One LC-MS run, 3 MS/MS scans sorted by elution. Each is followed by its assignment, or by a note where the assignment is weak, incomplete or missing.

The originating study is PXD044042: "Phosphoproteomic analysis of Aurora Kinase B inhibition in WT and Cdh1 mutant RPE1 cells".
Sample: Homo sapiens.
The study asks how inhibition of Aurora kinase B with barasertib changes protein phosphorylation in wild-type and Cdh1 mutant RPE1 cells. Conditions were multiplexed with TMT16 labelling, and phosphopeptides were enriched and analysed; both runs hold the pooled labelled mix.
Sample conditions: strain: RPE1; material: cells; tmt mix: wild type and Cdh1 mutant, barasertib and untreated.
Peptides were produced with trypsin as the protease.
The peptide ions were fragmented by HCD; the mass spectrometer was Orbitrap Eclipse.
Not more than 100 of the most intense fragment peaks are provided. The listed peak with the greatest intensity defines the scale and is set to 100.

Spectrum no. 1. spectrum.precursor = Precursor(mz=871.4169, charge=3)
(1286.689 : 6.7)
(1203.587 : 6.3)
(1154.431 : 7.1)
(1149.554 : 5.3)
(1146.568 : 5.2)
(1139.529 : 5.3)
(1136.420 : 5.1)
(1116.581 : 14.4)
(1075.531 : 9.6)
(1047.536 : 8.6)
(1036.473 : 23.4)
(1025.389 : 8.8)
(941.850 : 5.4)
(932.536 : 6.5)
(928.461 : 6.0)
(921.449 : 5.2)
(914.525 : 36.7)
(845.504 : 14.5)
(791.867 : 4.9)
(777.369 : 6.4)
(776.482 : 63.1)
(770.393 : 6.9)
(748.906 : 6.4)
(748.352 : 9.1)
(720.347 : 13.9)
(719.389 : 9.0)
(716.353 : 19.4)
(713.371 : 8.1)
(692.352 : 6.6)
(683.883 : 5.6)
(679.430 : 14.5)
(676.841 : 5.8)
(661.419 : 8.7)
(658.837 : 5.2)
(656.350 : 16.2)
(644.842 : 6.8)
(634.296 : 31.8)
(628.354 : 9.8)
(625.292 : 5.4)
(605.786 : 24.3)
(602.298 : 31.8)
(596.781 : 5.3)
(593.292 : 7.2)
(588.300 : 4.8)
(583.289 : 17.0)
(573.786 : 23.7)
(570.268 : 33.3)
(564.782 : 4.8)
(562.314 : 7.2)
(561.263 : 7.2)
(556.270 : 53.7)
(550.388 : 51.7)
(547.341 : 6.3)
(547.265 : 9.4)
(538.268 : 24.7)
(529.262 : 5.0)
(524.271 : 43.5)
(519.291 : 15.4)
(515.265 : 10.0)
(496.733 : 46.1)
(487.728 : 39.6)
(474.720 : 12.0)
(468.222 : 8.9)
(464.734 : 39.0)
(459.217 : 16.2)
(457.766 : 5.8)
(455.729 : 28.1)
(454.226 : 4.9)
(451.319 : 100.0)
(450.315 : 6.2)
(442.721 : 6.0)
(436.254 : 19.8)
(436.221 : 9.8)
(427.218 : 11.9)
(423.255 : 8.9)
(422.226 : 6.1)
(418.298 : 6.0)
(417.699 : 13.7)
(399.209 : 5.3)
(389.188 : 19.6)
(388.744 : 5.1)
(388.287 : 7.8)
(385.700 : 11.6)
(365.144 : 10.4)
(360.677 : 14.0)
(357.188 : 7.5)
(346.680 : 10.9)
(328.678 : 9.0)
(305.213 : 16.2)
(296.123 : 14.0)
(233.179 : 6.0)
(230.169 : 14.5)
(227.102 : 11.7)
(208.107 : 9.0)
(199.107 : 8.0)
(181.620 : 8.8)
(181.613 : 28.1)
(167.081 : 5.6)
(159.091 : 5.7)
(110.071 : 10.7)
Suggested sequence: [+304.2071]-MM[+15.9949]HGGTGFAGIDSSS[+79.9663]PEVK[+304.2071] - 95%
Order taken from the database: I11-D12, S14-S15
Interpreted peaks: y1 +K[+304.2071] at 451.32 | y2 +V at 550.39 | y3 +E at 679.43 | y4 +P at 776.48 | y4++ at 388.74 | b1 +[+304.2071]-M at 436.25 | b2 +M[+15.9949] at 583.29 | b3 +H at 720.35 | b3++ at 360.68 | b4 +G at 777.37 | b4++ at 389.19 | b5++ +G at 417.70 | b6++ +T at 468.22 | b7++ +G at 496.73 | b8 +F at 1139.53 | b8++ at 570.27 | b9++ +A at 605.79 | b10++ +G at 634.30 | b12++ +ID at 748.35 | b13++ +S at 791.87 | y3-H2O at 661.42 | y5-H3PO4 at 845.50 | y5-H3PO4++ at 423.26 | y6-H3PO4 at 932.54 | b2-CH4SO at 519.29 | b3-CH4SO at 656.35 | b4-CH4SO at 713.37 | b5-CH4SO at 770.39 | b6-H2O++ at 459.22 | b7-CH4SO at 928.46 | b7-H2O++ at 487.73 | b8-CH4SO at 1075.53 | b8-H2O++ at 561.26 | b9-CH4SO at 1146.57 | b9-H2O++ at 596.78 | b10-CH4SO at 1203.59 | b10-H2O++ at 625.29 | a3 at 692.35 | internal PE-CO at 199.11 | internal PE at 227.10 | H immonium at 110.07 | tag ion at 305.21

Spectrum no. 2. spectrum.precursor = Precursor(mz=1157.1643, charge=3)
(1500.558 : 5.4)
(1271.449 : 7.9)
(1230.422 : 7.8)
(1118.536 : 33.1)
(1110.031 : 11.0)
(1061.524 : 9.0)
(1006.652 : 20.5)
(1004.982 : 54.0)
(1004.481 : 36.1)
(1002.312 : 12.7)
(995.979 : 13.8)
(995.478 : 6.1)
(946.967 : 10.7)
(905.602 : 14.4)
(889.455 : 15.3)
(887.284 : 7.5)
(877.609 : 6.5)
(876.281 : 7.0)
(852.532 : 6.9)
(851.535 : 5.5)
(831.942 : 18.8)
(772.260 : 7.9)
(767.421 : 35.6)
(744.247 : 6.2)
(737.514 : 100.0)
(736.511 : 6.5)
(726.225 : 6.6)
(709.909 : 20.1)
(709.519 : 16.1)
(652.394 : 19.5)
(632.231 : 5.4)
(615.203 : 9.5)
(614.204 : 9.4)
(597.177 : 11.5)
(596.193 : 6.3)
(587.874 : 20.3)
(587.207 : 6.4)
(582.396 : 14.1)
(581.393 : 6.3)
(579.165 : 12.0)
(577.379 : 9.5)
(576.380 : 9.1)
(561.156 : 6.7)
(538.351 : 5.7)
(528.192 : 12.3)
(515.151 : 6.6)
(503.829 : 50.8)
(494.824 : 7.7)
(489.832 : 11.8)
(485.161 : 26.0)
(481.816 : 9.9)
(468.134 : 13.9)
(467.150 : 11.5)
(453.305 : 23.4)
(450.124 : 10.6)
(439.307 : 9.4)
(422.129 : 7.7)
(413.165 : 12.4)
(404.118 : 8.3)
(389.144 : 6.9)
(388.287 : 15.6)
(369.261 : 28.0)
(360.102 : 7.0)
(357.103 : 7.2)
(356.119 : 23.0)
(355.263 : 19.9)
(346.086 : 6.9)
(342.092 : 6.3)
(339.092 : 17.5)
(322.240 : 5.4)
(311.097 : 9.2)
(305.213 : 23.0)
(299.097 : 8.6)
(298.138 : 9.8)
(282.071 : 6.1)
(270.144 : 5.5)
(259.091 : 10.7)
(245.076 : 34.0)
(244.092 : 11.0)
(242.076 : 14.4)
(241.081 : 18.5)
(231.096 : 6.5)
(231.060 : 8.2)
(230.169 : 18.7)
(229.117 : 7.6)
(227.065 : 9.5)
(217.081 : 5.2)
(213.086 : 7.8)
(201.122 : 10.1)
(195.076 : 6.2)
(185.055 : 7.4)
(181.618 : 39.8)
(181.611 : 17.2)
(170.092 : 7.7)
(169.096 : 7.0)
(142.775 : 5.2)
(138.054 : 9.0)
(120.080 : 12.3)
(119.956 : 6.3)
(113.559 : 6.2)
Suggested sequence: [+304.2071]-K[+304.2071]PATPAEDDEDDDIDLFGS[+79.9663]DNEEED - 99%
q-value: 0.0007 | Order taken from the database: P2-A3, P5-A6, I14-D15, L16-D25
Interpreted peaks: b1 +[+304.2071]-K[+304.2071] at 737.51 | b1++ at 369.26 | b3 +PA at 905.60 | b3++ at 453.31 | b4 +T at 1006.65 | b4++ at 503.83 | b6++ +PA at 587.87 | b7++ +E at 652.39 | b8++ +D at 709.91 | b9++ +D at 767.42 | b10++ +E at 831.94 | b11++ +D at 889.46 | b12++ +D at 946.97 | b13++ +D at 1004.48 | b15++ +ID at 1118.54 | y2-H2O at 245.08 | y8-H3PO4 at 876.28 | b4-H2O++ at 494.82 | b13-H2O++ at 995.48 | b15-NH3++ at 1110.03 | a1 at 709.52 | a3 at 877.61 | internal PA at 169.10 | internal DI-CO at 201.12 | internal DI at 229.12 | internal DD at 231.06 | internal EE-CO at 231.10 | internal EE-H2O at 241.08 | internal NE at 244.09 | internal EE at 259.09 | internal PAT at 270.14 | internal PAE at 298.14 | internal EDD-H2O at 342.09 | internal DDD at 346.09 | internal EDD at 360.10 | internal PAED at 413.17 | internal PAEDD at 528.19 | F immonium at 120.08 | tag ion at 305.21 | b13-H2O++ M+1 at 995.98 | b13++ M+1 at 1004.98

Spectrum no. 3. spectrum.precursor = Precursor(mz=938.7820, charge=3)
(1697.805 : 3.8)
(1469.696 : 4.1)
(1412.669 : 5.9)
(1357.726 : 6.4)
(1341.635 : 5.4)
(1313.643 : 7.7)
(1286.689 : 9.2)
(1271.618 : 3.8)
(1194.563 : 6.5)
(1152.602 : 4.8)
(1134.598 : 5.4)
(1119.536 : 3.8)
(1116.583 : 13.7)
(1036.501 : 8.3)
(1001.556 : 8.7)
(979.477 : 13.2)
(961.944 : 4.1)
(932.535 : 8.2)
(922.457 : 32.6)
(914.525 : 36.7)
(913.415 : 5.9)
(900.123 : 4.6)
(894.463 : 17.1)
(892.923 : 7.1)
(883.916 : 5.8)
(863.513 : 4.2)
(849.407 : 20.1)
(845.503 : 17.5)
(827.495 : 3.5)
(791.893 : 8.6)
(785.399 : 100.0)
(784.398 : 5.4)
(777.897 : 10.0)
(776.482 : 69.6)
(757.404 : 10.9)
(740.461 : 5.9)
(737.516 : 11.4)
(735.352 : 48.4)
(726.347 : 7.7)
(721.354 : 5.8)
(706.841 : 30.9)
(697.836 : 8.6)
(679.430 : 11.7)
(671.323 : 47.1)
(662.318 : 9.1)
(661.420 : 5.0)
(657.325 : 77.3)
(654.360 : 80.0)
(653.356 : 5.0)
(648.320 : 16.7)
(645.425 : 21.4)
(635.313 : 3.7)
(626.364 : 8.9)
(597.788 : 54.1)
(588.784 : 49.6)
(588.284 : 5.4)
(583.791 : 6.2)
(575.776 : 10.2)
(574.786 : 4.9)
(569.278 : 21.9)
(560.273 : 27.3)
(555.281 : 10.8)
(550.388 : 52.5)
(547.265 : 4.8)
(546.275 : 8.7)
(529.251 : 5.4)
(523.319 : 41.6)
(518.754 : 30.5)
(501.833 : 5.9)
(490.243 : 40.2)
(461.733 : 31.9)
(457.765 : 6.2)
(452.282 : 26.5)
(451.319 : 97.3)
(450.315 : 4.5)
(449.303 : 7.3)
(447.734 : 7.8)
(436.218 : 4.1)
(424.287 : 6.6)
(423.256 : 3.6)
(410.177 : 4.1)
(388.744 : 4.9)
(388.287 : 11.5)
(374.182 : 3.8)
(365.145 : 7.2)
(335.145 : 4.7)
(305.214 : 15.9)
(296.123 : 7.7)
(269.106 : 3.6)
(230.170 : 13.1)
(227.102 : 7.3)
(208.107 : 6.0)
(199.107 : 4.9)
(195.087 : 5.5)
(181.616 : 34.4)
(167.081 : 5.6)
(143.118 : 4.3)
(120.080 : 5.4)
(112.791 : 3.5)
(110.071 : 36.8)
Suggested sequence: [+304.2071]-FAMMHGGTGFAGIDSSS[+79.9663]PEVK[+304.2071] - 65% or [+304.2071]-FAMMHGGTGFAGIDSS[+79.9663]SPEVK[+304.2071] - 15% or [+304.2071]-FAMMHGGTGFAGIDS[+79.9663]SSPEVK[+304.2071] - 5%
Interpreted peaks (top candidate): y1 +K[+304.2071] at 451.32 | y2 +V at 550.39 | y3 +E at 679.43 | y4 +P at 776.48 | y4++ at 388.74 | b1 +[+304.2071]-F at 452.28 | b2 +A at 523.32 | b3 +M at 654.36 | b4 +M at 785.40 | b5 +H at 922.46 | b5++ at 461.73 | b6 +G at 979.48 | b6++ at 490.24 | b7 +G at 1036.50 | b7++ at 518.75 | b8++ +T at 569.28 | b9 +G at 1194.56 | b9++ at 597.79 | b10 +F at 1341.64 | b10++ at 671.32 | b11 +A at 1412.67 | b11++ at 706.84 | b12 +G at 1469.70 | b12++ at 735.35 | b13++ +I at 791.89 | b14 +D at 1697.81 | b14++ at 849.41 | b15++ +S at 892.92 | y3-H2O at 661.42 | y5-H3PO4 at 845.50 | y5-H3PO4++ at 423.26 | y6-H3PO4 at 932.54 | y8-H3PO4 at 1134.60 | b8-H2O at 1119.54 | b8-H2O++ at 560.27 | b9-H2O++ at 588.78 | b10-H2O++ at 662.32 | b11-H2O++ at 697.84 | b12-H2O++ at 726.35 | b15-H2O++ at 883.92 | a1 at 424.29 | a3 at 626.36 | a4 at 757.40 | a5 at 894.46 | a10 at 1313.64 | internal HG at 195.09 | internal PE-CO at 199.11 | internal PE at 227.10 | internal MH at 269.11 | H immonium at 110.07 | F immonium at 120.08 | tag ion at 305.21